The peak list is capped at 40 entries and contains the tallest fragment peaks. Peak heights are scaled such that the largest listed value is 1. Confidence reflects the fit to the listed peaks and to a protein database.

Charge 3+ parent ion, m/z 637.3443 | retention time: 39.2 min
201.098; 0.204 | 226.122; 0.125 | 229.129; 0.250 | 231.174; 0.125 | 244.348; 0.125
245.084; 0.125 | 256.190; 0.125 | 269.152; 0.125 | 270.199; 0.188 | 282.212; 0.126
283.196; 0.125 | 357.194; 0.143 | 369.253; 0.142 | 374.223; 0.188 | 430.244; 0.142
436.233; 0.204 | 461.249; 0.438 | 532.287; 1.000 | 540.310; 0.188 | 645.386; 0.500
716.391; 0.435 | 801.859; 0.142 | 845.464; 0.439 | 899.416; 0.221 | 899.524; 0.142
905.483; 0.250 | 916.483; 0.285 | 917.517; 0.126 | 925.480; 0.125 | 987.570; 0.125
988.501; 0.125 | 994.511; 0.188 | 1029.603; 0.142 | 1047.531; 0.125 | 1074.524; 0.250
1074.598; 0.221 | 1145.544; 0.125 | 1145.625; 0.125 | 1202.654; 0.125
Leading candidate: VAVVGGGPAGASAAEALASAGAR
Certainty: 99%
Modified residues: none | Chemical formula: C80H136N26O28 | Calculated monoisotopic mass: 1909.0017 Da | Cleavages seen: 12 of 22
Peak annotations:
- 226.122: GPA internal
- 229.129: y2-NH3
- 357.194: y4-NH3
- 369.253: b4
- 374.223: y4
- 461.249: y5
- 532.287: y6
- 540.310: b7
- 645.386: y7
- 716.391: y8
- 845.464: y9
- 905.483: b12-H2O
- 916.483: y10
- 994.511: b13
- 1047.531: b14-H2O
- 1074.524: y12
- 1145.625: y13
- 1202.654: y14

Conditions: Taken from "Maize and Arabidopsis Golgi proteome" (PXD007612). The study's record names Arabidopsis thaliana and Zea mays. The sample was digested using trypsin. Spectra from TripleTOF 5600.